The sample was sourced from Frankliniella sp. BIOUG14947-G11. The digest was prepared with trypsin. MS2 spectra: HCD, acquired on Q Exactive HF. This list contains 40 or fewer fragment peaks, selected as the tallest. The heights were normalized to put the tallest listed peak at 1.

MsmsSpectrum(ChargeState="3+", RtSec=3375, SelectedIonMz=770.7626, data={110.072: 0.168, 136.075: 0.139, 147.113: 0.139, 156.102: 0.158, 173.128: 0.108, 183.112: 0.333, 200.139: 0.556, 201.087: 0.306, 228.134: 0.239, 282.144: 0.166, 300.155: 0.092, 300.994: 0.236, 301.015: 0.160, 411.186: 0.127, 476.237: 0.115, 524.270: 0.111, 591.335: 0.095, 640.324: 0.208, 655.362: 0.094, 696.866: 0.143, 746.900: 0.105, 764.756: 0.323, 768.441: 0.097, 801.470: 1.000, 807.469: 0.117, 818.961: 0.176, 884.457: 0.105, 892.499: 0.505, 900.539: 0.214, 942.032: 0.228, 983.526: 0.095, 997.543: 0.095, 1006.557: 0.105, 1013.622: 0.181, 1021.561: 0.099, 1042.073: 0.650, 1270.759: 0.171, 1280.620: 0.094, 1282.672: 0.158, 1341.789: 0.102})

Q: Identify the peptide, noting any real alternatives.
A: QVAEVFTGHAGK(+72.02)LVPLTETIK, probability 90%

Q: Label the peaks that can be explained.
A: 110.072 = immonium H, 147.113 = y1, 200.139 = a2, 201.087 = int. AE, 228.134 = b2, 282.144 = b3-NH3, 300.155 = int. VAE, 411.186 = b4-NH3, 476.237 = b9-H2O^2, 591.335 = y5, 640.324 = b12-H2O^2, 655.362 = int. PLTETI, 696.866 = b13-H2O^2, 764.756 = precursor-H2O^3, 768.441 = y14^2, 801.470 = y7, 818.961 = y15^2, 892.499 = y16^2, 900.539 = y8, 942.032 = y17^2, 997.543 = y18-H2O^2, 1006.557 = y18^2, 1013.622 = y9, 1042.073 = y19^2, 1270.759 = y11, 1280.620 = b12-NH3, 1341.789 = y12

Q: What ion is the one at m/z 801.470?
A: It is y7 at m/z 801.470: the last 7 residues (PLTETIK), charge 1+.

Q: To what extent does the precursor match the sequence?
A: The calculated m/z is 770.7616, so the error is +1.2 ppm.

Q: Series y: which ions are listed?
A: y1, y5, y7, y8, y9, y11, y12, y14, y15, y16, y17, y18 and y19.